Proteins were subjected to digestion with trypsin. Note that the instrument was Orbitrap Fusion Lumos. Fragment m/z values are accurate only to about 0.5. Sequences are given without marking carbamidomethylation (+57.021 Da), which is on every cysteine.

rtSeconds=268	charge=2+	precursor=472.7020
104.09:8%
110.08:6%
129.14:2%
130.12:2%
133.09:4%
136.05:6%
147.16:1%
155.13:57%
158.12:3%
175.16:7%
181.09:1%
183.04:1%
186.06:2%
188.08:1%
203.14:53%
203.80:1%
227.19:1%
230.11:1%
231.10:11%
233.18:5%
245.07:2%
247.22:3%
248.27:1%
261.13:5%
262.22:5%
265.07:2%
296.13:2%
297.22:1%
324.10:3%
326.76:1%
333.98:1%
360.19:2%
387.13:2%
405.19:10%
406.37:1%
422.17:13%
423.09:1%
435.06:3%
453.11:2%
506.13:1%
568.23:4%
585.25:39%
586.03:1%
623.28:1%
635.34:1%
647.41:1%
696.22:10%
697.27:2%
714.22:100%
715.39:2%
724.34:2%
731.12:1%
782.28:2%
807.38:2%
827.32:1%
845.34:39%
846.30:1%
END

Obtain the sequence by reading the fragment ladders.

The precursor m/z of 472.7020 at charge 2+ translates to a neutral mass of 943.389 Da.

y series, reading in from the C-terminus, initial value water plus a proton (19.018):
y1 175.16: +156.14 = R
y2 262.22: +87.06 = S
y3 422.17: +159.95 = C(+57.02)
y4 585.25: +163.08 = Y
y5 714.22: +128.97 = E
y6 845.34: +131.12 = M
From the last y ion to the intact peptide (MH+): 99.06 = V

The peptide that matches is VMEYCSR, with a calculated mass of 943.389 Da.

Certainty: near certain
Identified fragments:
imm. M: 104.09
imm. Y: 136.05
y1-NH3: 158.12
y1: 175.16
a2: 203.14
b2: 231.10
y2-NH3: 245.07
y2: 262.22
y3-NH3: 405.19
y3-NH3 isotope: 406.37
y3: 422.17
y3 isotope: 423.09
y4-NH3: 568.23
y4: 585.25
y5-H2O: 696.22
y5: 714.22
y5 isotope: 715.39
y6: 845.34
y6 isotope: 846.30